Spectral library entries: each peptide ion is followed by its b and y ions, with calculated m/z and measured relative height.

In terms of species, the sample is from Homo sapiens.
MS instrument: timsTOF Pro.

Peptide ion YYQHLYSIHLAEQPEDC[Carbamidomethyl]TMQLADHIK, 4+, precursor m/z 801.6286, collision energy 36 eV
260.197 | 38 y2
455.193 | 38 b3
512.283 | 43 y4
583.320 | 100 y5
603.291 | 40 b9^2+
608.794 | 25 y10^2+
666.308 | 52 y11^2+
695.351 | 35 b11^2+
696.404 | 35 y6
705.336 | 43 b5
759.872 | 73 b12^2+
779.355 | 30 y13^2+
823.902 | 51 b13^2+
824.462 | 58 y7
868.399 | 29 b6
943.425 | 45 y16^2+
955.503 | 23 y8
994.463 | 37 b16^2+
999.967 | 71 y17^2+
1056.551 | 25 y9
1068.496 | 25 y18^2+
1074.478 | 27 b17^2+
1125.002 | 14 b18^2+
1168.554 | 24 y20^2+
1318.658 | 39 b10

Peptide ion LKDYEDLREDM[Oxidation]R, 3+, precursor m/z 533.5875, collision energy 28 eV
322.154 | 46 y2
418.208 | 56 y6^2+
475.722 | 51 y7^2+
520.277 | 41 b4
566.224 | 32 y4
621.775 | 100 y9^2+
679.288 | 52 y10^2+
712.822 | 83 b11^2+
743.336 | 59 y11^2+

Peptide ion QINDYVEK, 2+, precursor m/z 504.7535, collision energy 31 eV
276.155 | 13 y2
356.193 | 9 b3
375.224 | 61 y3
471.220 | 9 b4
538.287 | 41 y4
634.283 | 9 b5
653.314 | 52 y5
733.352 | 15 b6
767.357 | 100 y6
862.394 | 19 b7
880.441 | 14 y7

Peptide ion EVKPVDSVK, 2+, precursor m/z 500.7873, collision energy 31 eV
333.213 | 41 y3
448.240 | 31 y4
547.309 | 22 y5
553.334 | 12 b5
644.361 | 100 y6
668.361 | 14 b6
772.456 | 35 y7

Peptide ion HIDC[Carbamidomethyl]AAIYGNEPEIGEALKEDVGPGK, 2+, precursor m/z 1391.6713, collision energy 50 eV
457.277 | 95 y5
572.304 | 9 y6
597.245 | 100 b5
668.282 | 72 b6
781.366 | 60 b7

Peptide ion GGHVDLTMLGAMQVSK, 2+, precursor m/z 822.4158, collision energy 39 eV
234.145 | 49 y2
252.109 | 61 b3
333.213 | 73 y3
351.178 | 61 b4
466.204 | 57 b5
579.289 | 34 b6
592.312 | 48 y5
663.349 | 53 y6
680.336 | 36 b7
720.371 | 100 y7
811.377 | 18 b8
833.455 | 67 y8
924.461 | 73 b9
964.495 | 25 y9
981.482 | 72 b10
1052.519 | 58 b11
1065.543 | 51 y10
1178.627 | 47 y11
1183.560 | 67 b12
1293.654 | 87 y12
1311.618 | 42 b13
1392.723 | 64 y13

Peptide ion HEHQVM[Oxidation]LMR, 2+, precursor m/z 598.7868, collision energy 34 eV
419.243 | 47 y3
566.279 | 100 y4
793.406 | 44 y6
930.465 | 99 y7
1059.507 | 31 y8

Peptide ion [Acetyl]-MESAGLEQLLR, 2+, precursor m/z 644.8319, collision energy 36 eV
303.101 | 61 b2
461.170 | 35 b4
518.192 | 34 b5
529.346 | 98 y4
631.276 | 40 b6
658.388 | 75 y5
771.472 | 28 y6
828.494 | 100 y7
888.377 | 27 b8
899.531 | 68 y8
986.563 | 35 y9
1115.605 | 15 y10

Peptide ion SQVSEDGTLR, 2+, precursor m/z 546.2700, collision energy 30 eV
216.098 | 66 b2
315.166 | 97 b3
446.272 | 37 y4
561.299 | 40 y5
690.342 | 23 y6
777.374 | 100 y7
876.442 | 68 y8

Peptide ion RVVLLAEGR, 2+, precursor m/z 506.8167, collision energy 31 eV
232.140 | 57 y2
361.183 | 75 y3
432.220 | 49 y4
468.329 | 73 b4
545.304 | 75 y5
581.413 | 62 b5
652.450 | 46 b6
658.388 | 78 y6
757.457 | 100 y7
781.493 | 71 b7
838.515 | 52 b8
856.525 | 89 y8

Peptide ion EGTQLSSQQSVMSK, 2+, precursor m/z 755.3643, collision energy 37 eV
416.178 | 75 b4
529.262 | 77 b5
551.286 | 97 y5
679.344 | 100 y6
894.435 | 38 y8
981.467 | 99 y9
1094.551 | 53 y10